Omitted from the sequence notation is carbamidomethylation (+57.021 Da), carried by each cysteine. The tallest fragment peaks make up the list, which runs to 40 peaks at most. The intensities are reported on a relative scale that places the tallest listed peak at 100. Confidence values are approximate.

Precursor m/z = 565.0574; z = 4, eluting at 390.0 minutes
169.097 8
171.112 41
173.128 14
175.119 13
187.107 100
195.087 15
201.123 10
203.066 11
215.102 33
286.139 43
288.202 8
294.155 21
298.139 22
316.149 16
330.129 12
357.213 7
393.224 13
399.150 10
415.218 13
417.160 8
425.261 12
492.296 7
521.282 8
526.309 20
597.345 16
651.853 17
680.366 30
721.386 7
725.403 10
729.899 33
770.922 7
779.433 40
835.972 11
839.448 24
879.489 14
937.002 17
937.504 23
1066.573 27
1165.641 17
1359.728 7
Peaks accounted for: 175.12: y1 +R; 288.20: y2 +I; 425.26: y3 +H; 526.31: y4 +T; 597.35: y5 +A; 725.40: y6 +Q; 839.45: y7 +N; 1066.57: y9 +QV; 1165.64: y10 +V; 651.85: y11^2+ +H; 1359.73: y12 +G; 680.37: y12^2+; 729.90: y13^2+ +V; 779.43: y14^2+ +V; 835.97: y15^2+ +L; 879.49: y16^2+ +S; 937.00: y17^2+ +D; 171.11: b2 +GL; 286.14: b3 +D; 721.39: y13-NH3^2+; 770.92: y14-NH3^2+; 937.50: b10-H2O; 173.13: SL-CO internal; 187.11: DV-CO internal; 195.09: GH internal; 201.12: SL internal; 203.07: DS internal; 215.10: DV internal; 294.16: VGH internal; 298.14: DSL-H2O internal; 316.15: DSL internal; 330.13: DVD internal; 393.22: VVGH internal; 415.22: VDSL internal; 417.16: DVDS internal
Best match: GLDVDSLVVGHVQVNQATHIR (confidence 0.99)
Theoretical neutral mass: 2256.1975 Da; Precursor mass error: +1.3 ppm; Intensity explained: 95%; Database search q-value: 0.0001; From protein: Large ribosomal subunit protein uL22 (TRIADDRAFT_37007, B3RI23)

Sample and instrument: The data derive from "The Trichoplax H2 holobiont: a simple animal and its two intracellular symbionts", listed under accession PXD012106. Source organism: Trichoplax sp. H2. Protein cleavage by trypsin. Peptides were fragmented with HCD and the spectra were recorded on Q Exactive.